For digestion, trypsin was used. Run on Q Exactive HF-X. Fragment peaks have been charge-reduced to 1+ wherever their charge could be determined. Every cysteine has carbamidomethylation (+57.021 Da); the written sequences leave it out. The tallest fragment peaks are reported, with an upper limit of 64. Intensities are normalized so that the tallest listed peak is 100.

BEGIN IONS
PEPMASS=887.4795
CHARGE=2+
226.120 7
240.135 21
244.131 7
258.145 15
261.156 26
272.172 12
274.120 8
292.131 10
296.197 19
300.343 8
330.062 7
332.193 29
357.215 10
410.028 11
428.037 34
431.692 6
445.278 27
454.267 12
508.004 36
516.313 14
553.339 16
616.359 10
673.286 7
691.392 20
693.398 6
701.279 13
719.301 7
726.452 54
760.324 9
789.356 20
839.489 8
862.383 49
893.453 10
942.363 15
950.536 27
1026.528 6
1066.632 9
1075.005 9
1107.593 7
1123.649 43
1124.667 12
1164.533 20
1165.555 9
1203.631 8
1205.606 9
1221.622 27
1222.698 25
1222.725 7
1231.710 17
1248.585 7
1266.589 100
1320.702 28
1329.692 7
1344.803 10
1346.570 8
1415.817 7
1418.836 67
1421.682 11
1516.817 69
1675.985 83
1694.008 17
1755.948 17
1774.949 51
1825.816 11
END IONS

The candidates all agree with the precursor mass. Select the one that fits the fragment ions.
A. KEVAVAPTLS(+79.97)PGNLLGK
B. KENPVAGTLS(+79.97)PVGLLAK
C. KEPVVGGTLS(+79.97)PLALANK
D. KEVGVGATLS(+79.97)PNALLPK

Option C, KEPVVGGTLS(+79.97)PLALANK. How many b and y ions does each candidate match? 3 for A, 2 for B, 14 for C and 3 for D.

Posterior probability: 95%
What each peak is:
b2-18	240.135
y2-17	244.131
b2	258.145
y2	261.156
internal-PVV	296.197
y3	332.193
y4	445.278
b4	454.267
y5	516.313
b5	553.339
b13-98^2	616.359
y7	726.452
y8	893.453
b10-98	950.536
y11-98	1066.632
y10	1107.593
y12-98	1123.649
y12-18	1203.631
y12	1221.622
y13-98	1222.725
b13-98	1231.710
y13	1320.702
b13	1329.692
b14-98	1344.803
b15-98	1415.817
y15-98	1418.836
y15	1516.817